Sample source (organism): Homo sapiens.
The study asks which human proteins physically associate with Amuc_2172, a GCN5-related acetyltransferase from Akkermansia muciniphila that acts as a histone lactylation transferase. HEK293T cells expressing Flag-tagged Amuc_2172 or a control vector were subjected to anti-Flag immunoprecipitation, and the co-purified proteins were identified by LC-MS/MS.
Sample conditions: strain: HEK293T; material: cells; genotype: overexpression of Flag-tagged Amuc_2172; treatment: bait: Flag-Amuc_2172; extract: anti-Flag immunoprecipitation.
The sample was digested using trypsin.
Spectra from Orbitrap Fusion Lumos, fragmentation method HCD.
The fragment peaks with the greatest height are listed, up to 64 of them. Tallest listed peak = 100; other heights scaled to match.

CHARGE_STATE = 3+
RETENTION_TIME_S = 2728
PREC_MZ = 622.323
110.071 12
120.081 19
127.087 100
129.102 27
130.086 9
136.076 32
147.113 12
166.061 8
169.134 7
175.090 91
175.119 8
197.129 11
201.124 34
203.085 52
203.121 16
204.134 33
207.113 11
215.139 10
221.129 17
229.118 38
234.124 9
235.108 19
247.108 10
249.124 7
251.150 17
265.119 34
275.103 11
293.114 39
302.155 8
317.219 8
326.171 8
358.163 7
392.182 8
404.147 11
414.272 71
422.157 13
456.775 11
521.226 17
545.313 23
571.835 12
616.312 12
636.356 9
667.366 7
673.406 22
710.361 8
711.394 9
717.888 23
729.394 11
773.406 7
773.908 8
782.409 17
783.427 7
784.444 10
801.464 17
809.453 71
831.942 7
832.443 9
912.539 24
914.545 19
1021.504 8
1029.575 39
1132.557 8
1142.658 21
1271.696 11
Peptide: AMVEYEIDLQKMPLGK (0.99)
Modifications: none
Matched intensity: 63%
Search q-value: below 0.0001
Taxon: Homo sapiens
Neutral mass: 1863.947 Da
Order taken from the database: A1-M2
Matched peaks: a(2) (175.090); y(4) (414.272); b(2) (203.085); EY internal (293.114); y(9) (1029.575); VE internal (229.118); EY-CO internal (265.119); VE-CO internal (201.124); y(2) (204.134); immonium Y (136.076); y(1)-H2O (129.102); y(12)^2 (717.888); y(5) (545.313); y(6) (673.406); y(10) (1142.658); y(8) (914.545); VEYE internal (521.226); y(13)^2 (782.409); y(7) (801.464); EYE internal (422.157); y(1) (147.113); y(10)^2 (571.835); EY-H2O internal (275.103); EYE-H2O internal (404.147); y(11) (1271.696); y(7)-NH3 (784.444); y(14)^2 M+1 (832.443); y(11)^2 (636.356); y(1)-NH3 (130.086); b(3) (302.155); VEY internal (392.182); y(3) (317.219); y(13)-H2O^2 M+1 (773.908); y(14)^2 (831.942); y(13)-H2O^2 (773.406); EID internal (358.163)